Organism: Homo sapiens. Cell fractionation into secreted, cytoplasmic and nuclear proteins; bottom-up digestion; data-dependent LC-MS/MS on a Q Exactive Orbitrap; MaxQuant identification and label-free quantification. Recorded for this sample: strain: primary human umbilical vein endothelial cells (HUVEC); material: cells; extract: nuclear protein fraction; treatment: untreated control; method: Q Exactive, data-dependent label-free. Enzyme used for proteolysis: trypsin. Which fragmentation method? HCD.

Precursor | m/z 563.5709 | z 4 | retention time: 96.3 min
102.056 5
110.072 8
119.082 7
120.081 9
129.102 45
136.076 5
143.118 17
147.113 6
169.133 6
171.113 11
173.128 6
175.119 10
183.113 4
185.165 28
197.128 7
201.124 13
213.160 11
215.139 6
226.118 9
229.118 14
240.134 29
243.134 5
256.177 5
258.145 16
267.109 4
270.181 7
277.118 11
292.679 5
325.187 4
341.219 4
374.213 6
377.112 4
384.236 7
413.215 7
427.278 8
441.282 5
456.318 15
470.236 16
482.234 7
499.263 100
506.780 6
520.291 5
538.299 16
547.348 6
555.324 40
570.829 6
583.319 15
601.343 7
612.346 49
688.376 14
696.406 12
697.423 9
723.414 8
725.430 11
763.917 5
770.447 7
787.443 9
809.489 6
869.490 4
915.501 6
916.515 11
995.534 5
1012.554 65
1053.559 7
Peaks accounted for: y1 (175.119), y3 (374.213), y5 (601.343), y6 (688.376), y7 (787.443), y8 (915.501), y9 (1012.554), y9^2+ (506.780), y10^2+ (570.829), y14^2+ (763.917), b2 (256.177), b3 (384.236), b4 (499.263), b5 (612.346), b6 (725.430), b8 (869.490), y9-NH3 (995.534), b2-NH3^2+ (120.081), b4-NH3 (482.234), int. GI-CO (143.118), int. GI (171.113), int. LS-CO (173.128), int. LS-H2O (183.113), int. LS (201.124), int. IE-CO (215.139), int. PQ (226.118), int. DI (229.118), int. EK-H2O (240.134), int. IE (243.134), int. EK (258.145), int. PQV (325.187), imm E (102.056)
Rank 1: RVQDILSGIEKPQVSNIQAR, probability 99%
Chemical formula: C96H167N31O31 | Calculated mass: 2250.2444 Da | Share of listed intensity explained: 57% | Cleavages seen: 14 of 19 | Protein: Fibronectin type III domain-containing protein 3B (FNDC3B, Q53EP0) | Organism: Homo sapiens | Order not shown by the fragments: R1-V2, S7-G8, I9-E10, N16-I17, Q18-A19